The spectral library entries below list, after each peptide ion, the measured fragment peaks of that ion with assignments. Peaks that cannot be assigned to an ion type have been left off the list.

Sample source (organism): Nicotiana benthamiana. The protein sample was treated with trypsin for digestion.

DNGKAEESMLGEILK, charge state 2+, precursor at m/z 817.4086
(260.195,0.027) (y2)
(398.161,0.029) (b4-NH3)
(559.342,0.042) (y5)
(574.792,0.032) (y10++)
(598.251,0.028) (b6-NH3)
(615.277,0.052) (b6)
(672.436,0.030) (y6)
(702.872,0.041) (y13++)
(751.383,0.034) (y14-NH3++)
(759.896,0.029) (y14++)
(1019.549,0.057) (y9)
(1130.584,0.030) (y10-H2O)
(1148.598,0.025) (y10)
(1219.619,0.067) (y11)
(1633.815,1.000) (precursor)
Probability correct: 99%